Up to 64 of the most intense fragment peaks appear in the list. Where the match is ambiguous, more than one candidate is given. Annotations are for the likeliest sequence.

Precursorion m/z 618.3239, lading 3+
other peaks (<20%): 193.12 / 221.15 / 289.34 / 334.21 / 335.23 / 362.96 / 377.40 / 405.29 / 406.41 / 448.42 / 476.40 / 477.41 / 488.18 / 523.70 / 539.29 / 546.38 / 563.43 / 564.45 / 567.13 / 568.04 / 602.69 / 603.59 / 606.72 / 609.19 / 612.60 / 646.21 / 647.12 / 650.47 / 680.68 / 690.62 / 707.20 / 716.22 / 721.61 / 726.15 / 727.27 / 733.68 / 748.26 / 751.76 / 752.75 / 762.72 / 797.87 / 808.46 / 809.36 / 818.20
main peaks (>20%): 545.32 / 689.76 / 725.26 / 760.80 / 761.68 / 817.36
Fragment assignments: y10^2 at 567.13, y11^2 at 602.69, y12^2 at 646.21, y13^2 at 689.76, y14^2 at 725.26, y15^2 at 760.80, y16^2 at 817.36, b2 at 221.15, b3 at 334.21, b4 at 405.29, b5 at 476.40, b6 at 563.43, b7 at 650.47, b9 at 808.46, b6-H2O or y16^3 at 545.32, b5 13C at 477.41, b6 13C at 564.45, b9 13C at 809.36
Plausible peptides:
1) GYLAASSASAYSHVSLLR (confidence 99%)
PTMs: none | Formula: C82H129N23O26 | Error: +1.1 ppm | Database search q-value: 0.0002 | Observed mass: 1851.950 Da

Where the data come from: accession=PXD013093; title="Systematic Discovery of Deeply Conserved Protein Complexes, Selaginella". The analysed material came from Selaginella moellendorffii. The sample: run type: fraction series; material: green tissue; extract: native protein extract, size exclusion chromatography; fraction: SEC fraction 23. Proteins were subjected to digestion with trypsin. Measured on Orbitrap Fusion Lumos. The fragment scans are low resolution (about ±0.5 m/z).